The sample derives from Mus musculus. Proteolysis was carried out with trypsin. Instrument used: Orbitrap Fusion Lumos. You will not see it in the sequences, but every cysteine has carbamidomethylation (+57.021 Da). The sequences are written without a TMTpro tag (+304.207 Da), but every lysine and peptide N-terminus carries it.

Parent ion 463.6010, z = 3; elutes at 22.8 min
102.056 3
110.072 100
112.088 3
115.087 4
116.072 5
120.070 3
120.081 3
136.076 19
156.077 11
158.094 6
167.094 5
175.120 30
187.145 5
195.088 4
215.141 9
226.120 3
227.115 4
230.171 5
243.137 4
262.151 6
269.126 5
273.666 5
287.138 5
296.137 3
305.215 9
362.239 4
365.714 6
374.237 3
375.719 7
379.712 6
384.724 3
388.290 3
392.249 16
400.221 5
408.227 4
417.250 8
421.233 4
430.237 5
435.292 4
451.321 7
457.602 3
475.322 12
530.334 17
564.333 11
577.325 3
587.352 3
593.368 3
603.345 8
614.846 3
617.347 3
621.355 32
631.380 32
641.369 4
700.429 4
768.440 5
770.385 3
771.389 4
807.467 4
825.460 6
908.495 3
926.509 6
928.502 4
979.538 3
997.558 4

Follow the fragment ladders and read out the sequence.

The precursor ion at m/z 463.6010 carries charge 3+, so its neutral mass is 1387.781 Da.

y fragments, read from the C-terminus, starting with one water and one proton (19.018):
y1 175.120: +156.102 = R
y3 417.250: +242.130 = perhaps E + L/I (order unknown)
y4 530.334: +113.084 = L/I
y5 631.380: +101.046 = T
y6 768.440: +137.060 = H
y7 825.460: +57.020 = G
y8 926.509: +101.049 = T
y9 997.558: +71.049 = A
MH+ - last y ion: 391.23 = S with the terminal +304.21

Stepping through the b ions from the N-terminus, beginning from a proton (1.007):
b1 392.249: +391.242 = S with the terminal +304.21
b3 564.333: +172.084 = perhaps A + T (order unknown)
b4 621.355: +57.022 = G

Reading, N- to C-terminus: SATGHTL(242.130 Da)R (unresolved stretches are given as masses). Any L could be I.

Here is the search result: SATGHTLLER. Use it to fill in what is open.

- LE: calculated 242.127, observed 242.130
Calculated mass 1387.774 Da; observed 1387.781 Da.

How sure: firm, 99%
Assigned peaks: 110.072 is imm H; 621.355 is b4; 631.380 is y5; 175.120 is y1; 530.334 is y4; 392.249 is b1; 564.333 is b3; 215.141 is int. TL; 305.215 is cleaved tag; 603.345 is b4-H2O; 417.250 is y3; 375.719 is y6-H2O^2; 926.509 is y8; 825.460 is y7; 379.712 is b5^2; 158.094 is y1-NH3; 400.221 is y3-NH3; 430.237 is b6^2; 768.440 is y6; 187.145 is int. TL-CO; 167.094 is int. GH-CO; 287.138 is y2-NH3; 195.088 is int. GH; 421.233 is b6-H2O^2; 243.137 is int. LE; 435.292 is a2; 997.558 is y9; 908.495 is y8-H2O; 112.088 is imm R-NH3; 296.137 is int. TGH; 384.724 is y6^2; 102.056 is imm E; 979.538 is y9-H2O; 457.602 is parent-H2O^3